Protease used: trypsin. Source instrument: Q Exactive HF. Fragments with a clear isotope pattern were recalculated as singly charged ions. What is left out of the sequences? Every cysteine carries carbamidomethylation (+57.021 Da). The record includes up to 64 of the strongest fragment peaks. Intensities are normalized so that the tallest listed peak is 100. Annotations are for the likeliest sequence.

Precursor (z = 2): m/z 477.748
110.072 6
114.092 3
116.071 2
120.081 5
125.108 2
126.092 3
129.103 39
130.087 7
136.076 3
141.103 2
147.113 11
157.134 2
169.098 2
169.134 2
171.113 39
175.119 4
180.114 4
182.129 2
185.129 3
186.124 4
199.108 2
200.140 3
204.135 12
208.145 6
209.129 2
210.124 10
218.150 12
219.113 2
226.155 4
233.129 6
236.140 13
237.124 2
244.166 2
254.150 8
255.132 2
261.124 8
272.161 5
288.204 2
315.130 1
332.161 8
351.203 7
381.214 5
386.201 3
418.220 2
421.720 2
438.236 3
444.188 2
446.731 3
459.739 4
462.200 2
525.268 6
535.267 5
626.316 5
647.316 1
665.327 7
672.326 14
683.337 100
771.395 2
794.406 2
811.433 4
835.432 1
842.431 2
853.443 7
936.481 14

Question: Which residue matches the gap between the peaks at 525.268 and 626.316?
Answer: The gap equals 101.048 and corresponds to threonine (T), which has a residue mass of 101.048.

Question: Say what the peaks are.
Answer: y1 = 147.113; y2 = 204.135; y3 = 351.203; y4 = 438.236; y5 = 525.268; y6 = 626.316; y7 = 683.337; y8 = 811.433; b2 = 272.161; y1-H2O = 129.103; y1-NH3 = 130.087; y2-H2O = 186.124; y7-H2O = 665.327; y8-NH3 = 794.406; b2-H2O = 254.150; b2-NH3 = 255.132; a1 = 116.071; a2 = 244.166; imm F = 120.081

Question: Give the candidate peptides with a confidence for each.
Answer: (ac)-TKGTSSFGK, 95%

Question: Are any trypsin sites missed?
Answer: 1, located after K2.